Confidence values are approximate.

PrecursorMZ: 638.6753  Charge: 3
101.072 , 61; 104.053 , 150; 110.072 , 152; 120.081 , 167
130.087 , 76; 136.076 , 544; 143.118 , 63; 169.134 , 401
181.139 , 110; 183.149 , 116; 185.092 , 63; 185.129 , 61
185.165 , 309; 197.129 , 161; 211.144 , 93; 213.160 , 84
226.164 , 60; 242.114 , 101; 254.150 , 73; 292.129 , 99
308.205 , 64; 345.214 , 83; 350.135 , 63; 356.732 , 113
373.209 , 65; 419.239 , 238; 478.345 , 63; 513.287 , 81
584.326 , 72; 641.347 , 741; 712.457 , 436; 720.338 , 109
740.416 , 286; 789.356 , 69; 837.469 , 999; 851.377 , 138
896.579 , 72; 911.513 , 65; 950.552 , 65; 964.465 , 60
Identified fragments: 181.139 y1, 513.287 y4, 584.326 y5, 641.347 y6, 740.416 y7, 837.469 y8, 419.239 y8^2, 950.552 y9, 185.129 b2, 720.338 b6, 851.377 b7, 964.465 b8, 169.134 int(PV-28), 183.149 int(LP-28), 197.129 int(PV), 211.144 int(LP), 254.150 int(PVG), 101.072 immonium Q, 104.053 immonium M, 120.081 immonium F
Putative IDs:
1. LAMQEFMILPVGAANFR[Label:13C(6)]: 0.99
Modifications: a heavy SILAC label on R17 | Chemical formula: C81[13C]6H138N22O22S2 | Precursor mass error: +2.2 ppm | Backbone bonds with an ion: 10 of 16 | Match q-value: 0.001 | Source protein: Alpha-enolase (ENO1, P06733) | Protein positions: 163-179 | Protein's organism: Homo sapiens | Residues the ladder does not order: L1-A2, M3-F6, A14-F16

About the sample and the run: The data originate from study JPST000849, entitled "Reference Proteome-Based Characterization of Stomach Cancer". Organism(s): Homo sapiens. Quantitative proteomic characterization of stomach (gastric) cancer cell lines using a SILAC-labelled reference proteome as an internal standard. Several gastric cancer cell lines (SNU-1, SNU-5, SNU-16, MKN-45, MKN-74) were analysed with replicates and peptide fractionation. Experimental condition: strain: SNU-1; material: cells; health: stomach cancer; fraction: fraction 7. Proteins were proteolysed with trypsin. Peptides were fragmented with HCD and the spectra were recorded on Q Exactive.